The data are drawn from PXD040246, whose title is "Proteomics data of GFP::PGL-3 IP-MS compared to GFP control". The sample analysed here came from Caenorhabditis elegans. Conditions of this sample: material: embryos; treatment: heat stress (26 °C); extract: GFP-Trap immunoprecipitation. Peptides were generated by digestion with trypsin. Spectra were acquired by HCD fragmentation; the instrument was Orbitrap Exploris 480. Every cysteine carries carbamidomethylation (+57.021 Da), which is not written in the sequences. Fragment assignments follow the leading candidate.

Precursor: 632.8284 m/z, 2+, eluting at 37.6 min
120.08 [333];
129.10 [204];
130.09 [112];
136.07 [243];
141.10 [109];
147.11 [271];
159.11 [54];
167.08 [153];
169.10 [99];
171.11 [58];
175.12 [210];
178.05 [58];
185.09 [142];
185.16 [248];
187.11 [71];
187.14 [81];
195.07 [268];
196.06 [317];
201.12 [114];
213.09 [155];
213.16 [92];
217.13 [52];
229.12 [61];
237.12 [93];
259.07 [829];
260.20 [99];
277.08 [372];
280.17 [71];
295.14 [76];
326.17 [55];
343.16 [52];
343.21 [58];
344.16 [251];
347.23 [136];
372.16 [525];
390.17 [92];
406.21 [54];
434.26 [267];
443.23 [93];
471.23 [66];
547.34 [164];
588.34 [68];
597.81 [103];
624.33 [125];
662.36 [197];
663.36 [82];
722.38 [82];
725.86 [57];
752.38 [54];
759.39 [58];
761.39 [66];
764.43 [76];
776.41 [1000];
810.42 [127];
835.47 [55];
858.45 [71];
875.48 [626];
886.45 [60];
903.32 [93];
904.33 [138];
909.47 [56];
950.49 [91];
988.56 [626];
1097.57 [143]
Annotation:
147.11	y1 +K
260.20	y2 +L
347.23	y3 +S
434.26	y4 +S
547.34	y5 +I
662.36	y6 +D
776.41	y7 +N
875.48	y8 +V
988.56	y9 +L
277.08	b2 +EM[+15.9949]
390.17	b3 +L
129.10	y1-18
130.09	y1-17
858.45	y8-17
213.09	b2-64
259.07	b2-18
372.16	b3-18
471.23	b4-18
185.16	int. LV-28
201.12	int. IS
213.16	int. LV
229.12	int. DI
343.16	int. NDI
Shortlist:
#1 EM[+15.9949]LVNDISSLK (confidence 0.99)
Elemental formula: C53H93N13O20S; Calculated monoisotopic mass: 1263.6381 Da; Precursor mass error: +3.3 ppm; Bonds covered: 9 of 10; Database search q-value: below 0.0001; Protein match: E3 UFM1-protein ligase 1 homolog (ufl-1, Q17750); Protein positions: 720-730; Measured neutral mass: 1263.642 Da